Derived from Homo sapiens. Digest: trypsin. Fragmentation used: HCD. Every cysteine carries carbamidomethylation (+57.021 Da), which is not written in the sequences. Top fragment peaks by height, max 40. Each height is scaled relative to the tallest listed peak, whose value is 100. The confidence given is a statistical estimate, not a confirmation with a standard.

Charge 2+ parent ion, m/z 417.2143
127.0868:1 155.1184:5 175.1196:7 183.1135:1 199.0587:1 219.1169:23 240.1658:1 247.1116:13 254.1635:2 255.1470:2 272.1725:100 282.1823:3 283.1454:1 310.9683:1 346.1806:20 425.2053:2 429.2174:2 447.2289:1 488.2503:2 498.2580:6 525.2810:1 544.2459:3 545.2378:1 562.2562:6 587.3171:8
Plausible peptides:
  M[Oxidation]VVTDPR | secure, 99%
Calculated monoisotopic mass: 832.4113 Da; Mass error: +3.3 ppm; Protein: Pre-mRNA-processing factor 40 homolog B (PRPF40B, Q6NWY9); Position in protein: 304-310; Species: Homo sapiens; Order not shown by the fragments: M1-V2
Annotation: [(175.1196, "y1"), (183.1135, "b2-CH4SO"), (219.1169, "a2"), (247.1116, "b2"), (254.1635, "y2-H2O"), (255.1470, "y2-NH3"), (272.1725, "y2"), (282.1823, "b3-CH4SO"), (346.1806, "b3"), (429.2174, "b4-H2O"), (447.2289, "b4"), (488.2503, "y4"), (498.2580, "b5-CH4SO"), (544.2459, "b5-H2O"), (562.2562, "b5"), (587.3171, "y5")]